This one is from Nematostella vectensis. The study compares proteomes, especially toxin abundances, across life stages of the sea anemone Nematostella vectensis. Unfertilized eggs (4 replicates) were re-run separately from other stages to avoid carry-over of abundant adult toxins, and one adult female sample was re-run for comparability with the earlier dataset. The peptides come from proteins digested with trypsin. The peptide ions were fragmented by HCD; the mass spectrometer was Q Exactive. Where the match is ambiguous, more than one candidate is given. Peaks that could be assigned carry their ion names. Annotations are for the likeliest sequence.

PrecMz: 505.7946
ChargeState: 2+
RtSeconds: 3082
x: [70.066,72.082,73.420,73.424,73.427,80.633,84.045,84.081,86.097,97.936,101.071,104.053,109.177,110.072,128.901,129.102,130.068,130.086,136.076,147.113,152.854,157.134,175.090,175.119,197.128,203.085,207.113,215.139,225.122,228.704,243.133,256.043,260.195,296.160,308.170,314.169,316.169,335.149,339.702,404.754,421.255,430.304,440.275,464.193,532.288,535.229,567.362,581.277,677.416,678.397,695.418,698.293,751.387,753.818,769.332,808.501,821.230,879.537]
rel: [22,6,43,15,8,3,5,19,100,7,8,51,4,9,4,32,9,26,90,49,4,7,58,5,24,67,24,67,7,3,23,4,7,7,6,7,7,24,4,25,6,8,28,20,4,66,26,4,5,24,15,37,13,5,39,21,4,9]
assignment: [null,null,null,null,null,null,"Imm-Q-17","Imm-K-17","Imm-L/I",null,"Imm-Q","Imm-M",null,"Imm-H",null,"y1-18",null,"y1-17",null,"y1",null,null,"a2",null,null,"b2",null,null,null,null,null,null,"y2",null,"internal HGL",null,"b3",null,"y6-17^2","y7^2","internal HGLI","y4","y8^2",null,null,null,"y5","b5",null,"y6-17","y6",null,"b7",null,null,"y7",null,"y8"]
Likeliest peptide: MAIQHGLIK (confident, 99%)
PTMs: none
Chemical formula: C45H79N13O11S
Calculated monoisotopic mass: 1009.5743 Da
Error: +0.4 ppm
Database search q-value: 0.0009
Organism: Nematostella vectensis
Observed mass: 1009.575 Da
Residues whose order the peaks leave open: G6-L7